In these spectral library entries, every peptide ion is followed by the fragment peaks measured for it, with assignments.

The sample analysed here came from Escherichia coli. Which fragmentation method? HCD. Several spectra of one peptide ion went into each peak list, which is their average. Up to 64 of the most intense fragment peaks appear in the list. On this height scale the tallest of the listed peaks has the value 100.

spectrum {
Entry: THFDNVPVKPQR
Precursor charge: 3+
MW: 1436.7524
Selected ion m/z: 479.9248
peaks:
101.0712 = 13.4 = Imm-Q, 110.0716 = 32.2 = Imm-H, 112.0873 = 5.2 = Imm-R-NH3, 115.0871 = 4.8, 120.0810 = 20.2 = Imm-F
122.0715 = 6.5, 129.1023 = 100.0, 130.0865 = 15.7, 136.0756 = 13.0, 147.1128 = 27.2
157.1085 = 4.6 = y1-H2O, 157.1336 = 10.3, 158.0922 = 6.3 = y1-NH3, 159.0763 = 5.9, 166.0611 = 8.7
167.0927 = 16.6, 169.0950 = 9.2, 169.1335 = 11.1, 173.1282 = 12.6, 175.1190 = 59.2 = y1
185.1283 = 5.9, 186.1237 = 9.1, 195.0879 = 27.2, 200.1392 = 5.1, 201.1228 = 7.2
204.0774 = 5.4, 204.1345 = 8.3, 211.1194 = 7.5 = a2, 219.1495 = 4.4, 221.1034 = 6.8 = b2-H2O
222.0871 = 12.3, 225.0979 = 9.8, 226.1187 = 5.9 = internal-PQ, 227.1144 = 10.1, 230.0769 = 7.6 = internal-DN
239.1138 = 45.9 = b2, 263.1032 = 8.7 = internal-FD, 267.1091 = 7.5, 322.7140 = 14.1, 362.7266 = 26.6 = y6 2+
377.1455 = 22.5 = internal-FDN, 380.1917 = 9.1, 383.2038 = 8.9 = y3-NH3, 386.1822 = 6.1 = b3, 400.2301 = 47.7 = y3
446.2423 = 15.3 = y11 3+, 448.2215 = 11.9, 462.2427 = 7.7, 470.2649 = 54.4, 470.7588 = 37.7
526.7979 = 5.0 = y9 2+, 528.3257 = 23.0 = y4, 600.3298 = 14.1 = y10 2+, 613.2714 = 7.1, 615.2524 = 22.1 = b5
627.3946 = 16.4 = y5, 685.3004 = 5.5, 686.3180 = 4.5 = a6, 702.3254 = 10.4, 707.4177 = 5.4 = y6-NH3
714.3191 = 14.1 = b6, 714.4299 = 13.4, 724.4465 = 85.6 = y6, 831.4139 = 6.3
}
Confidence: very high

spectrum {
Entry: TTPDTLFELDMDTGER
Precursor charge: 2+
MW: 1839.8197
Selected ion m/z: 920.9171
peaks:
120.0810 = 13.5 = Imm-F, 129.1023 = 15.5, 130.0864 = 27.4, 136.0757 = 19.5, 141.1025 = 14.9
143.1180 = 5.8, 147.1128 = 10.4, 157.0970 = 8.0, 169.0974 = 24.5, 171.1126 = 7.4
175.1053 = 8.9 = a2, 175.1216 = 22.2 = y1, 185.0920 = 16.9 = b2-H2O, 187.1439 = 7.6 = internal-TL-CO, 201.1236 = 8.9
202.0827 = 10.6, 203.1025 = 13.7 = b2, 213.0870 = 46.3 = internal-PD, 213.1600 = 8.9, 215.1393 = 10.4 = internal-TL
217.0812 = 7.5 = internal-DT, 228.1350 = 5.1, 230.1143 = 6.1, 244.1644 = 7.6, 268.1654 = 13.7
286.1396 = 6.8, 296.1238 = 33.0, 312.1558 = 5.5, 315.1376 = 6.3, 361.1828 = 5.4 = y3
381.2139 = 14.2, 383.1950 = 6.8, 399.2236 = 15.7, 409.2080 = 14.8, 427.2196 = 21.2 = internal-PDTL
462.2317 = 46.7 = y4, 508.7663 = 18.2, 532.2387 = 29.3, 544.3097 = 8.7, 546.2936 = 17.6
574.2882 = 9.1 = internal-PDTLF, 577.2576 = 12.2 = y5, 593.2965 = 9.5, 703.3324 = 10.4 = internal-PDTLFE, 708.2962 = 37.7 = y6
748.3665 = 23.7, 810.8720 = 6.8 = y14-H2O 2+, 819.8665 = 7.3 = y14 2+, 820.3741 = 9.9 = y14 2+ 13C, 823.3195 = 39.8 = y7
857.4028 = 9.1, 936.4100 = 46.5 = y8, 1047.4335 = 9.7 = y9-H2O, 1065.4490 = 63.4 = y9, 1086.6180 = 11.0
1128.5247 = 12.9, 1212.5223 = 100.0 = y10, 1227.6422 = 20.3, 1325.5995 = 23.9 = y11, 1426.6470 = 15.4 = y12
1532.7330 = 35.0, 1638.7198 = 15.4 = y14
}
Confidence: very high